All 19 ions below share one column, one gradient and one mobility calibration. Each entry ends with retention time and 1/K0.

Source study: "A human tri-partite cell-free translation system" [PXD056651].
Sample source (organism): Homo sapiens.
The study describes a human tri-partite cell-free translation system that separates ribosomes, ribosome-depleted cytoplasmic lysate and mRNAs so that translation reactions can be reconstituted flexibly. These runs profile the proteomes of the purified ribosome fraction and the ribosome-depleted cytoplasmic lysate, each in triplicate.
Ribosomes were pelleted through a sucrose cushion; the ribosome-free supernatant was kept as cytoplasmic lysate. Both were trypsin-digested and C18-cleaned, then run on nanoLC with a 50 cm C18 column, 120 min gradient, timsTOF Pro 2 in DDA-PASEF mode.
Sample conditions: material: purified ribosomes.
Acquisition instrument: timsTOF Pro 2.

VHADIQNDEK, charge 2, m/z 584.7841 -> 1/K0 0.897, RT 11.0 min
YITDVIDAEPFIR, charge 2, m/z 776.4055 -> 1/K0 1.008, RT 94.7 min
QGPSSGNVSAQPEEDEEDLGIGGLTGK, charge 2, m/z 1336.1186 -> 1/K0 1.281, RT 69.2 min
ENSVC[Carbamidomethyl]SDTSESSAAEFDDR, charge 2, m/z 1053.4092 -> 1/K0 1.136, RT 37.4 min
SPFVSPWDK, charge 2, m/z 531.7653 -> 1/K0 0.834, RT 61.9 min
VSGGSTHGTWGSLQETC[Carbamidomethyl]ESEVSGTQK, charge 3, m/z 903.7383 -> 1/K0 0.953, RT 45.1 min
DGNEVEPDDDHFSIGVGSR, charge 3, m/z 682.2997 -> 1/K0 0.836, RT 58.0 min
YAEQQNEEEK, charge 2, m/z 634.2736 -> 1/K0 0.919, RT 9.4 min
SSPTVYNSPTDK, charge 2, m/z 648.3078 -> 1/K0 0.918, RT 22.3 min
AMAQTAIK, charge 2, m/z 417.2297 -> 1/K0 0.753, RT 18.4 min
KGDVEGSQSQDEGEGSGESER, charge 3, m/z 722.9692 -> 1/K0 0.836, RT 9.7 min
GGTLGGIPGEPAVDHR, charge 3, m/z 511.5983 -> 1/K0 0.790, RT 46.9 min
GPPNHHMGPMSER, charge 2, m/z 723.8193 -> 1/K0 0.966, RT 12.0 min
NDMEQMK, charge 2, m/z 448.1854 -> 1/K0 0.770, RT 13.6 min
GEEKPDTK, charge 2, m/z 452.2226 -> 1/K0 0.761, RT 3.0 min
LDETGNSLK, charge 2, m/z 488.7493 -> 1/K0 0.821, RT 18.9 min
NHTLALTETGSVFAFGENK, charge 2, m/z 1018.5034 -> 1/K0 1.192, RT 76.6 min
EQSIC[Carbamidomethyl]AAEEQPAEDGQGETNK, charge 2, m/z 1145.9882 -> 1/K0 1.195, RT 29.7 min
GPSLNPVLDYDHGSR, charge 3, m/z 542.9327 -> 1/K0 0.809, RT 55.2 min